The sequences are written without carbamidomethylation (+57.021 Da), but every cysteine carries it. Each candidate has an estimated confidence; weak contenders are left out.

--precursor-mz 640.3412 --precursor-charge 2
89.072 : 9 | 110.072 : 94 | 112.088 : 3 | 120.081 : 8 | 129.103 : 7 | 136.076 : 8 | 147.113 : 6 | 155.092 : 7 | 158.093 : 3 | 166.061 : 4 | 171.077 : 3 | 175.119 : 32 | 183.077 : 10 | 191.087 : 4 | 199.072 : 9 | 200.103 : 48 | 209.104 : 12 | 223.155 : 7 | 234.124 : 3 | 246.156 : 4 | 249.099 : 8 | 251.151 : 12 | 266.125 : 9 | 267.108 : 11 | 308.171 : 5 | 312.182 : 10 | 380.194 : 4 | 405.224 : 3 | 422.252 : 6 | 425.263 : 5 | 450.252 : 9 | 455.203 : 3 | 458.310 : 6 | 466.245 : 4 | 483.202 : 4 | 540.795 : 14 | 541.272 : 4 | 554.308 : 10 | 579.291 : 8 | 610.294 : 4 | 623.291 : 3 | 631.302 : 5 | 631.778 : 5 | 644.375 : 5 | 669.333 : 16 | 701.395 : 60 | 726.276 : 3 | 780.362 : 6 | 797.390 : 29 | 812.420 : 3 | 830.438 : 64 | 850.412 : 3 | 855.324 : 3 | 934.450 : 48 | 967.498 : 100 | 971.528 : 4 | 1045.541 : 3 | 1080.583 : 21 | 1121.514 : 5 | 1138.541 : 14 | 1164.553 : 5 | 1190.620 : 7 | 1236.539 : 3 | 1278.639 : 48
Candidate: AQLHEGGELVAR - 99%
Modified residues: none
Molecular formula: C54H90N18O18
Calculated monoisotopic mass: 1278.6680 Da
Explained intensity: 59%
Backbone bonds with an ion: 8 of 11
From protein: Ribosome maturation factor RimP (rimP, A0ABY3YY23)
Residues: 104-115
Taxon: Streptomyces rimosus
Precursor neutral mass: 1278.668 Da
Peak annotations: 175.119 -> y1+ | 246.156 -> y2+ | 458.310 -> y4+ | 644.375 -> y6+ | 701.395 -> y7+ | 830.438 -> y8+ | 967.498 -> y9+ | 1080.583 -> y10+ | 540.795 -> y10++ | 200.103 -> b2+ | 579.291 -> b5+ | 158.093 -> y1-NH3+ | 1190.620 -> y11-H2O+ | 183.077 -> b2-NH3+ | 223.155 -> int LH-CO | 249.099 -> int HE-H2O | 251.151 -> int LH | 267.108 -> int HE | 380.194 -> int LHE | 110.072 -> immonium H | 112.088 -> immonium R-NH3

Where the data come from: Species: Streptomyces rimosus subsp. rimosus. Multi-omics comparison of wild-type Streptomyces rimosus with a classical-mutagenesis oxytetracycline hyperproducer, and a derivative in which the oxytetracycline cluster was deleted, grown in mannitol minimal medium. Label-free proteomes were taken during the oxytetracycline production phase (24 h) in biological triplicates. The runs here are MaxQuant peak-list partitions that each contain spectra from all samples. The peptides come from proteins digested with trypsin. Acquired on Q Exactive HF. Multiply charged fragments may be listed at their singly charged m/z, since the data were charge-deconvoluted.